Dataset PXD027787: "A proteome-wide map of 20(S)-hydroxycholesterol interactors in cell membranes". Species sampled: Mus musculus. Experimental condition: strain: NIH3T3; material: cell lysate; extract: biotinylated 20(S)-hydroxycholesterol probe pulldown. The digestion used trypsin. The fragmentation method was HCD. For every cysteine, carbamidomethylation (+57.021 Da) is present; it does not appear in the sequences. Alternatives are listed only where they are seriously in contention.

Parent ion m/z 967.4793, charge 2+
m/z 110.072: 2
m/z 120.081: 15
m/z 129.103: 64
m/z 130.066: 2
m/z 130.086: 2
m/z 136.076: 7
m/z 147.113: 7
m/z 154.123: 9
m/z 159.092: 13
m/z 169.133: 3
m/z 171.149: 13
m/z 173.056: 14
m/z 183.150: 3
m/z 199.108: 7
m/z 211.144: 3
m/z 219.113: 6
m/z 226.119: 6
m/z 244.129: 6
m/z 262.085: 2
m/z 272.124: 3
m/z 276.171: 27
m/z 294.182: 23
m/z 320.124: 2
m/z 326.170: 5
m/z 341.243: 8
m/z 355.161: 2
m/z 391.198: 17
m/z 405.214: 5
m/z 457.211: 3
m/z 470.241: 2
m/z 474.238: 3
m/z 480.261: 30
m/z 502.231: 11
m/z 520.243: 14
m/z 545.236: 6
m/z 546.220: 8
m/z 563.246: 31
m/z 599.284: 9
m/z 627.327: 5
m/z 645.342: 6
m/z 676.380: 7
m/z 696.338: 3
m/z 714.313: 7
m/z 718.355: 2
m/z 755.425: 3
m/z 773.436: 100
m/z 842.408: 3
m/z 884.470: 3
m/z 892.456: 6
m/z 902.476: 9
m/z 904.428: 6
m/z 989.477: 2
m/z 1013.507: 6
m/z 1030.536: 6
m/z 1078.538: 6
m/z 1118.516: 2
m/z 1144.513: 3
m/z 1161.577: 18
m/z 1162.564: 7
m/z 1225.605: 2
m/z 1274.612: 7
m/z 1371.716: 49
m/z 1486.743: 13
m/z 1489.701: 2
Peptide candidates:
1. [Carbamyl]-EFKDPLMQEPPVWFK: good, 90%
Mods: carbamylation on the N-terminus | Chemical formula: C92H132N20O24S | Theoretical neutral mass: 1932.9444 Da | Precursor mass error: -0.2 ppm | Intensity explained: 78% | Backbone bonds with an ion: 12 of 14 | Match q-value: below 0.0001 | Source protein: Sigma intracellular receptor 2 (Tmem97, Q8VD00) | Measured neutral mass: 1932.944 Da | Stretches of unproven order: P5-L6, P11-V12
What each peak is: immonium F 120.081, y(1)-H2O 129.103, y(1)-NH3 130.086, y(1) 147.113, immonium W 159.092, b(1) 173.056, int. PL-CO 183.150, int. PL 211.144, int. KD 244.129, y(2)-H2O 276.171, y(2) 294.182, b(2) 320.124, int. DPL 326.170, int. QEP 355.161, int. FKD 391.198, int. DPLM 457.211, int. PLMQ 470.241, y(3) 480.261, int. LMQE 502.231, b(4)-H2O 545.236, b(4)-NH3 546.220, b(4) 563.246, int. PLMQE 599.284, int. PPVWF 627.327, y(5) 676.380, int. PLMQEP 696.338, y(6) 773.436, y(7)-H2O 884.470, y(7) 902.476, b(7) 904.428, y(8)-NH3 1013.507, y(8) 1030.536, y(9) 1161.577, y(11) 1371.716, y(12) 1486.743